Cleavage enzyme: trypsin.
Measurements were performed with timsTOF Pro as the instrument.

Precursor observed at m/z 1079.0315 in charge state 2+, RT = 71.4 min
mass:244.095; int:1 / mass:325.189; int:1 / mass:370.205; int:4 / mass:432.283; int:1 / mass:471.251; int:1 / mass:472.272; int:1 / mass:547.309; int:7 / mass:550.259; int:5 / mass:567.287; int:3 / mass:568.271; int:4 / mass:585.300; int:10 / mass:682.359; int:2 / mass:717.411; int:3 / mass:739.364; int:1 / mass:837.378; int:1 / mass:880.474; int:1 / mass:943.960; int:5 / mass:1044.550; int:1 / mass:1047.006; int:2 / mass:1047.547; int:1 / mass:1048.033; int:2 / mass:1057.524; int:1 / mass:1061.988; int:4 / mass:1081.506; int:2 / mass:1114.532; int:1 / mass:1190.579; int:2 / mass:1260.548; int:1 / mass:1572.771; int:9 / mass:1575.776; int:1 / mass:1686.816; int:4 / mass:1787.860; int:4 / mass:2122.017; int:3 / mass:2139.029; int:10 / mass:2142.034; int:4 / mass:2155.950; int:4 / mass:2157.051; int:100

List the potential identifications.
* GNVVTNPGDLM(ox)YYGIDATIK (0.99)

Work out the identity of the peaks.
y4	432.283
y5	547.309
y7	717.411
y8	880.474
y10	1190.579
y14	1572.771
y15	1686.816
y16	1787.860
y17^2+	943.960
b4	370.205
b5	471.251
b6	585.300
b7	682.359
b8	739.364
b11	1114.532
b6-H2O	567.287
b6-NH3	568.271
b9-NH3	837.378
b12-NH3	1260.548
prec	2157.051